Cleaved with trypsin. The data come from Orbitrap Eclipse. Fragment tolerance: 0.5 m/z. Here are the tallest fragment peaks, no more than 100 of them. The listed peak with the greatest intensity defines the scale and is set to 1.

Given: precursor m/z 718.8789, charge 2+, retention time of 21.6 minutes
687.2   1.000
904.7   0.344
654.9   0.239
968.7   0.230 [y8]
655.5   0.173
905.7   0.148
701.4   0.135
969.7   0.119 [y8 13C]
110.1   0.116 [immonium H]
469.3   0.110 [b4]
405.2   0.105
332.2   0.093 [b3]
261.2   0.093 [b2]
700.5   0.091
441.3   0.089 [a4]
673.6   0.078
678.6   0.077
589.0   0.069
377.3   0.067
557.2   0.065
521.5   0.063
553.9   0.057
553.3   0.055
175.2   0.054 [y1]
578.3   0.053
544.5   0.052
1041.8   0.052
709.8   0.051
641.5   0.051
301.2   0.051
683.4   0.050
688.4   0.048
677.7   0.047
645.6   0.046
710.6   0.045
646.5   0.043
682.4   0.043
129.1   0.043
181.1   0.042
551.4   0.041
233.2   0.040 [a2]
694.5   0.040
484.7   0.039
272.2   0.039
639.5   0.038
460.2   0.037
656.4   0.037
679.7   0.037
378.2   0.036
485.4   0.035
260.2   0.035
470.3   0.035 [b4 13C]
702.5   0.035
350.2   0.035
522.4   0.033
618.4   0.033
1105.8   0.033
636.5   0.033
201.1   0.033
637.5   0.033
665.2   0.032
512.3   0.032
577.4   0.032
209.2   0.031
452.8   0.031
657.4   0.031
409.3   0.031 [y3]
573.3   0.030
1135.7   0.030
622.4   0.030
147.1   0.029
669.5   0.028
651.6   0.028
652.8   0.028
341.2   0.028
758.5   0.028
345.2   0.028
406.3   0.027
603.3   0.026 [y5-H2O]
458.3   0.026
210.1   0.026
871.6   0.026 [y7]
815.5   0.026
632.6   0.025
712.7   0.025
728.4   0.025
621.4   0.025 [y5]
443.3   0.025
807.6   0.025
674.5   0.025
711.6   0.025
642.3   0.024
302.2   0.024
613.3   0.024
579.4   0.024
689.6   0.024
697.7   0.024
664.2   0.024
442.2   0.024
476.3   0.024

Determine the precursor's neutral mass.
1435.743 Da, found by subtracting 1.00728 from the m/z and multiplying the difference by 2.

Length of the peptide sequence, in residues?
12 residues in total.

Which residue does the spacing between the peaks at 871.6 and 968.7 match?
The observed gap, 97.1, agrees with the residue mass of proline (P), 97.1.

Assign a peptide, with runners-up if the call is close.
M[Oxidation]LAHPLHVISM[Oxidation]R [99%]

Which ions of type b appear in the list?
b2, b3 and b4.